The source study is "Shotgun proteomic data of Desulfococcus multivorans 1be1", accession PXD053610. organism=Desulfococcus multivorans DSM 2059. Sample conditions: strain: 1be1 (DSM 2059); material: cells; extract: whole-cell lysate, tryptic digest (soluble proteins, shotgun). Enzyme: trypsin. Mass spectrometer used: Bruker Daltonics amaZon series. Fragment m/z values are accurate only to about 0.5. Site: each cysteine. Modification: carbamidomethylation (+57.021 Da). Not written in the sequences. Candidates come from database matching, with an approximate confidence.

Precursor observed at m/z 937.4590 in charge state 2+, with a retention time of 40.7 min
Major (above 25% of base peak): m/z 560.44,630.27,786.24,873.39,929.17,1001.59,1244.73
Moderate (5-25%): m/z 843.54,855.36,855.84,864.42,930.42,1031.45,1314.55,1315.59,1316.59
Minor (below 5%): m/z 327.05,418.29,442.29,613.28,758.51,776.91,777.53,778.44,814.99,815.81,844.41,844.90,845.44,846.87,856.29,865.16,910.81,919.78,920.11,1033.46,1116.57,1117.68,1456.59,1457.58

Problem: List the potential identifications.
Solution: STDPNDKDASPADAAATVK
Estimated probability: 0.99
Also possible: n/a

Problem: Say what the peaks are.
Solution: 418.29 = y4, 560.44 = y6, 613.28 = b6-NH3, 630.27 = b6, 758.51 = b7, 776.91 = y16-H2O^2, 786.24 = y16^2, 814.99 = b17^2, 843.54 = y9 or y17^2, 855.36 = b8-H2O, 864.42 = b18^2, 873.39 = b8, 1001.59 = y11, 1031.45 = b10, 1116.57 = y12, 1117.68 = y12 isotope, 1244.73 = y13, 1314.55 = b13, 1315.59 = b13 isotope, 1456.59 = b15, 1457.58 = b15 isotope

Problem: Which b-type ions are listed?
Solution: b6, b7, b8, b10, b13, b15, b17 and b18.

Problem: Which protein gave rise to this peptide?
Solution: CO dehydrogenase/acetyl-CoA synthase delta subunit, TIM barrel (dsmv_0558, S7UU38), residues 98 to 116.